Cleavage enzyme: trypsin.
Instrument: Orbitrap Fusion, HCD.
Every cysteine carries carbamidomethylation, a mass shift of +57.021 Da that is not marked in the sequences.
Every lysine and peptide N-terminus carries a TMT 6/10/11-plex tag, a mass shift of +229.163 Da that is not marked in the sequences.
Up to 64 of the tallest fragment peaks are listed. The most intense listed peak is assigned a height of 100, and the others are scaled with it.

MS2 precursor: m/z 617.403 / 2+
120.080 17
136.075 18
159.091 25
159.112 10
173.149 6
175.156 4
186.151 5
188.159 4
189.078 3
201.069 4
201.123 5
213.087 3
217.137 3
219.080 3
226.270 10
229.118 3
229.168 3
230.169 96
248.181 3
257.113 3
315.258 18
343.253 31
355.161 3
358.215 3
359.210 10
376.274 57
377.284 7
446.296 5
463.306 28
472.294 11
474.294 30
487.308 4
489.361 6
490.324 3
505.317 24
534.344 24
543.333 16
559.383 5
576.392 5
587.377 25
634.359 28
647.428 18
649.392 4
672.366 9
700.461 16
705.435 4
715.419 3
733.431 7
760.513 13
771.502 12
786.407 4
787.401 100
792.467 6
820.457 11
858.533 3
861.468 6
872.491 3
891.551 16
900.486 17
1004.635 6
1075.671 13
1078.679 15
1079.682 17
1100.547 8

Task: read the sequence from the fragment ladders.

The precursor, m/z 617.403 with charge state 2+, has neutral mass 1232.791 Da.

y ions, from the C-terminus, starting at water plus a proton (19.018):
y1 376.274: +357.256 = K(+229.16)
y2 463.306: +87.032 = S
y3 534.344: +71.038 = A
y4 647.428: +113.084 = L/I
y5 760.513: +113.085 = L/I
y6 891.551: +131.038 = M
What remains between the final y ion and the whole peptide (MH+)? 342.25 = L/I with the terminal +229.16

b series, read from the N-terminus, beginning at a proton (1.007):
b1 343.253: +342.246 = L/I with the terminal +229.16
b2 474.294: +131.041 = M
b3 587.377: +113.083 = L/I
b4 700.461: +113.084 = L/I
b5 771.502: +71.041 = A
b6 858.533: +87.031 = S
Gap between the last b ion and the whole peptide (MH+, less water): 357.26 = K(+229.16)

The peptide in the match is LMLLASK, at 1232.793 Da by calculation. The ladders do not distinguish L from I.

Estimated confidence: 99%
Matched peaks: 230.169: tag ion, 315.258: a1, 343.253: b1, 358.215: MLL internal, 376.274: y1, 446.296: a2, 463.306: y2, 474.294: b2, 534.344: y3, 559.383: a3, 587.377: b3, 647.428: y4, 700.461: b4, 760.513: y5, 771.502: b5, 858.533: b6, 891.551: y6